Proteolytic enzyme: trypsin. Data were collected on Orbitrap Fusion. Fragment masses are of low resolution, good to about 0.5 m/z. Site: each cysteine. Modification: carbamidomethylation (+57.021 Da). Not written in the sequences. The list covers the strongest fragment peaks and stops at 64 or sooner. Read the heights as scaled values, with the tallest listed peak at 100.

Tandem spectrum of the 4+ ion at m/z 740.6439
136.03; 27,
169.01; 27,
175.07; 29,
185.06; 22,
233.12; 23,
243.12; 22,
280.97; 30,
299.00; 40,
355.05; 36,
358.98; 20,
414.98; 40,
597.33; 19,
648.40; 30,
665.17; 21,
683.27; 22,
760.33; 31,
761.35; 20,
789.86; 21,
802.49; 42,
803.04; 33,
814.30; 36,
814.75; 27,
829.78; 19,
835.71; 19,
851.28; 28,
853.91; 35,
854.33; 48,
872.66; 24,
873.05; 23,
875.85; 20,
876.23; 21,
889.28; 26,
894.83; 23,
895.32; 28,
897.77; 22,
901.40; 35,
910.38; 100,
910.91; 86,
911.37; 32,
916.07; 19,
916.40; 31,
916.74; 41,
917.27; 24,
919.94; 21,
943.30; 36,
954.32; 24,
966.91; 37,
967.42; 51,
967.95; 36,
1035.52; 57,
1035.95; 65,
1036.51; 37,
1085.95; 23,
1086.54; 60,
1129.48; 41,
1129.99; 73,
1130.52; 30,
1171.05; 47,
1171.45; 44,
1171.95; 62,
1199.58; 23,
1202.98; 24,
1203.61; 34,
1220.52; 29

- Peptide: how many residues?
  It has 26 residues.

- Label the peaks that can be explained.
  y1+ at 175.07, y5+ at 597.33, y6+ at 760.33, y7+ at 889.28, y14++ at 854.33, y15++ at 910.38, y16++ at 967.42, y17++ at 1035.52, y18++ at 1086.54, y19++ at 1129.99, y20++ at 1203.61, y20+++ at 802.49, y21+++ at 835.71, y24+++ at 916.40, y25+++ at 954.32, b15++ at 789.86, a3+ at 243.12, imm. Y at 136.03, y6+ 13C at 761.35

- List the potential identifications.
  VNGGQVM[+15.9949]STHIIARPHENLEYVLPIR, 99%